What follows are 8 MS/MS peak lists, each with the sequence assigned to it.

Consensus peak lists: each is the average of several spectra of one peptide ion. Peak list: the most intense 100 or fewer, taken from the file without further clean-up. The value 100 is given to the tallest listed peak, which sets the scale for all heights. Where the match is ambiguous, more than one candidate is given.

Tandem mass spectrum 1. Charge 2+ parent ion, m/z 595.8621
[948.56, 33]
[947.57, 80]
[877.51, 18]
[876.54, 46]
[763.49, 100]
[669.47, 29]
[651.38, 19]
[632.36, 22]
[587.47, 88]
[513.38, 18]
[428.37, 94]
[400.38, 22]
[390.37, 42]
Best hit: (itraq4)-VALIQC(cam)AK(itraq4) - confident, 99%
Formula: C47[13C]6H95N13[15N]2O13S; Calculated mass: 1189.7096 Da; Backbone bonds with an ion: 4 of 7; Organism: Arabidopsis thaliana
Fragment assignments: 763.49 = y5+, 428.37 = b3+, 947.57 = y7+, 876.54 = y6+, 948.56 = y7+ 13C, 669.47 = b5+, 400.38 = a3+, 632.36 = y4-H2O+, 651.38 = b5-H2O+, 877.51 = y6+ 13C, 513.38 = a4+

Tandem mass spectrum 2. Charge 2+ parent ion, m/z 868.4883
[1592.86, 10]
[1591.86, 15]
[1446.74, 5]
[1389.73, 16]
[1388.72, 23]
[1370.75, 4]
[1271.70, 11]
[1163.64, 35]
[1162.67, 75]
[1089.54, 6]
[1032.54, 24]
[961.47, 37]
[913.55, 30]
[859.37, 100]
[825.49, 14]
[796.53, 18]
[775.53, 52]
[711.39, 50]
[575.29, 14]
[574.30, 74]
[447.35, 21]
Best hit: (itraq4)-LSGGDHIHAGTVVGK(itraq4) - confident, 99%
Formula: C70[13C]6H126N22[15N]2O22; Calculated mass: 1734.9621 Da; Backbone bonds with an ion: 7 of 14; Organism: Arabidopsis thaliana
Fragment assignments: 859.37 = parent-H2O++, 1162.67 = y10+, 574.30 = b5+, 775.53 = y7+, 711.39 = b6+, 961.47 = b8+, 1163.64 = y10+ 13C, 1032.54 = b9+, 1388.72 = b13+, 447.35 = y3+, 796.53 = a7+, 1389.73 = b13+ 13C, 575.29 = b5+ 13C, 1271.70 = b12-H2O+, 1089.54 = b10+, 1370.75 = b13-H2O+

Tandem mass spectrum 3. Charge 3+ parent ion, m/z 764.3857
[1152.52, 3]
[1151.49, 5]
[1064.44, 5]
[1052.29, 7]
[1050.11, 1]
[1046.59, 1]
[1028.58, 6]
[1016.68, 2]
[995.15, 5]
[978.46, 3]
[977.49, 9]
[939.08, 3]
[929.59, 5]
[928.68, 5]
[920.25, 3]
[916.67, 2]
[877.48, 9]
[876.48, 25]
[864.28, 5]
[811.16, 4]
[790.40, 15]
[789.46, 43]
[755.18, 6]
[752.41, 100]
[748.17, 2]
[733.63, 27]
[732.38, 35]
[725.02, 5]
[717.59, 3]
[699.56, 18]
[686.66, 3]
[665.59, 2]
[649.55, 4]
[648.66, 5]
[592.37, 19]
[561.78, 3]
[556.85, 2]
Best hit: (itraq4)-TSYGFDVLLSSTSGPAFNAGR - probable, 90%
Formula: C99[13C]3H155N26[15N]O33; Calculated mass: 2290.1352 Da; Backbone bonds with an ion: 7 of 20; Organism: Arabidopsis thaliana
Fragment assignments: 789.46 = y8+, 732.38 = y7+, 876.48 = y9+, 699.56 = b12-H2O++, 790.40 = y8+ 13C, 877.48 = y9+ 13C, 977.49 = y10+, 1064.44 = y11+, 1151.49 = y12+, 995.15 = b18++, 1152.52 = y12+ 13C, 978.46 = y10+ 13C

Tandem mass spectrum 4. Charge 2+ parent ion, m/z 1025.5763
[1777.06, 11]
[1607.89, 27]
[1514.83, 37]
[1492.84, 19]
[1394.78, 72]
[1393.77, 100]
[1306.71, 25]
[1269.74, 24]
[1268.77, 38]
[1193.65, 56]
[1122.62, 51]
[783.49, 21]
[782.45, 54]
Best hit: (itraq4)-EAVNVSLANLLTYPFVR - probable, 90%
Formula: C92[13C]3H152N23[15N]O26; Calculated mass: 2049.1381 Da; Backbone bonds with an ion: 7 of 16
Fragment assignments: 1393.77 = y12+, 1394.78 = y12+ 13C, 1193.65 = y10+, 782.45 = y6+, 1122.62 = y9+, 1268.77 = b11+, 1514.83 = b13-H2O+, 1306.71 = y11+, 1269.74 = b11+ 13C, 783.49 = y6+ 13C, 1492.84 = y13+, 1777.06 = y16+

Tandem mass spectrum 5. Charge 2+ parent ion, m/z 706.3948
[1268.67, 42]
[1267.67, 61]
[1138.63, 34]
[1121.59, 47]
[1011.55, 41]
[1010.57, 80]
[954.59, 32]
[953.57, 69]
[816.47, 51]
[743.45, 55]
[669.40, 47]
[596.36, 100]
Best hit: (itraq4)-EQGPLFGFTK(itraq4) - confident, 99%
Formula: C61[13C]6H102N14[15N]2O17; Calculated mass: 1410.7751 Da; Backbone bonds with an ion: 6 of 9; Organism: Arabidopsis thaliana
Fragment assignments: 596.36 = y4+, 1010.57 = y8+, 953.57 = y7+, 743.45 = y5+, 816.47 = b6+, 1121.59 = b9+, 669.40 = b5+, 1011.55 = y8+ 13C, 1138.63 = y9+, 954.59 = y7+ 13C

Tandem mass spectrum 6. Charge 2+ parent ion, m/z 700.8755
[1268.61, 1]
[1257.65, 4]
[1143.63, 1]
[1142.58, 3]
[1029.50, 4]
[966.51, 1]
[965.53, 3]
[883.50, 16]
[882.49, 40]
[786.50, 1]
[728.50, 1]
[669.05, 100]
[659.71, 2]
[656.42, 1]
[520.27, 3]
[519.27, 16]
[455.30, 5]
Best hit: (itraq4)-NLM(ox)PGGVNSPVR - probable, 90%
Formula: C56[13C]3H101N18[15N]O18S; Calculated mass: 1399.7364 Da; Backbone bonds with an ion: 3 of 11
Fragment assignments: 882.49 = y9+, 519.27 = b3+, 883.50 = y9+ 13C, 1029.50 = y10+, 1142.58 = y11+, 520.27 = b3+ 13C, 1143.63 = y11+ 13C

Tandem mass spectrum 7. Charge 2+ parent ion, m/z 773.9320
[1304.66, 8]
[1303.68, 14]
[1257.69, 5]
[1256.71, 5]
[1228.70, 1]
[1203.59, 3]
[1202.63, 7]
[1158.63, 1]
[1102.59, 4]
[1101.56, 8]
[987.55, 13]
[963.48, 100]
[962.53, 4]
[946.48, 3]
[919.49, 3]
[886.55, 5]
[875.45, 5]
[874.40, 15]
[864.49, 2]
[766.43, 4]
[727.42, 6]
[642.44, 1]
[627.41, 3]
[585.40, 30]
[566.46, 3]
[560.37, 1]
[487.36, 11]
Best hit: (itraq4)-VTTDTTEAPPVK(itraq4) - confident, 99%
Formula: C62[13C]6H115N15[15N]2O23; Calculated mass: 1545.8494 Da; Backbone bonds with an ion: 6 of 11; Organism: Arabidopsis thaliana
Fragment assignments: 963.48 = b8+, 874.40 = b7-H2O+, 1303.68 = y11+, 487.36 = y3+, 1101.56 = y9+, 1304.66 = y11+ 13C, 1202.63 = y10+, 1256.71 = b11+, 1257.69 = b11+ 13C, 766.43 = y6-H2O+, 1102.59 = y9+ 13C, 566.46 = y4-H2O+, 946.48 = b8-NH3+, 1203.59 = y10+ 13C

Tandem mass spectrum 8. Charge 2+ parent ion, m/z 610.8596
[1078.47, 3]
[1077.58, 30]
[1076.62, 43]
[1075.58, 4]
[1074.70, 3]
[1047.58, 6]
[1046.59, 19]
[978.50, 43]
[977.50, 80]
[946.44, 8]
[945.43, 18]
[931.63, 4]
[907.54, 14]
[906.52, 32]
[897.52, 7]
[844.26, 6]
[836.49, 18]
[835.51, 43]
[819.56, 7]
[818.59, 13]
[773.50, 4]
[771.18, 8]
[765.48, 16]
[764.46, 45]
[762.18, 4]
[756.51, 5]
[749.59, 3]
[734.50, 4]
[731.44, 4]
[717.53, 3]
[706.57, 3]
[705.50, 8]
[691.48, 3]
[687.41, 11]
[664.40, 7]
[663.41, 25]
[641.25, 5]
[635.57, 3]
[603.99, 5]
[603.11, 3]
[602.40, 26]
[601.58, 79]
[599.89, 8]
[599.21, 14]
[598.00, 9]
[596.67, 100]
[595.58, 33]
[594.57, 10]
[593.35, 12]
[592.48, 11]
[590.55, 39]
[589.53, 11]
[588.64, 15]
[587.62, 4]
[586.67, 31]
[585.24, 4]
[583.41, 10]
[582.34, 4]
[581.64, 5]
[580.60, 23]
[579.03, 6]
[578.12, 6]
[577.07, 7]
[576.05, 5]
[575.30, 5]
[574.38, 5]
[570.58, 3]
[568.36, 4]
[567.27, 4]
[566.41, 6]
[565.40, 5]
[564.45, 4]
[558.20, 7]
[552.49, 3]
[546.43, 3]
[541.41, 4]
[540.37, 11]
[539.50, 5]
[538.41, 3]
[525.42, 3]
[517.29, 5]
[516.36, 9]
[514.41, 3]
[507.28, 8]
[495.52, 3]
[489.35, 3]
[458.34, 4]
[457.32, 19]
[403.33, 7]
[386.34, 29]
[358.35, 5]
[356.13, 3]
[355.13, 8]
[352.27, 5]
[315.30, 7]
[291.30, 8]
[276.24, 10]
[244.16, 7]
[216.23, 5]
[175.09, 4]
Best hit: (itraq4)-VAAATFIIDR - confident, 99%
Formula: C53[13C]3H93N14[15N]O15; Calculated mass: 1219.7047 Da; Backbone bonds with an ion: 9 of 9; Organism: Arabidopsis thaliana
Fragment assignments: 977.50 = y9+, 601.58 = parent-H2O++, 764.46 = y6+, 835.51 = y7+, 978.50 = y9+ 13C, 906.52 = y8+, 386.34 = b3+, 663.41 = y5+, 457.32 = b4+, 1046.59 = b9+, 836.49 = y7+ 13C, 765.48 = y6+ 13C, 907.54 = y8+ 13C, 818.59 = b7+, 540.37 = b5-H2O+, 687.41 = b6-H2O+, 516.36 = y4+, 705.50 = b6+, 664.40 = y5+ 13C, 315.30 = b2+, 403.33 = y3+, 819.56 = b7+ 13C, 244.16 = b1+, 1047.58 = b9+ 13C, 358.35 = a3+, 216.23 = a1+, 458.34 = b4+ 13C, 931.63 = b8+, 175.09 = y1+, 541.41 = b5-H2O+ 13C, 706.57 = b6+ 13C

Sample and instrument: The sample was sourced from Arabidopsis thaliana. Fragmentation method: CID. Fragment masses are of low resolution, good to about 0.5 m/z.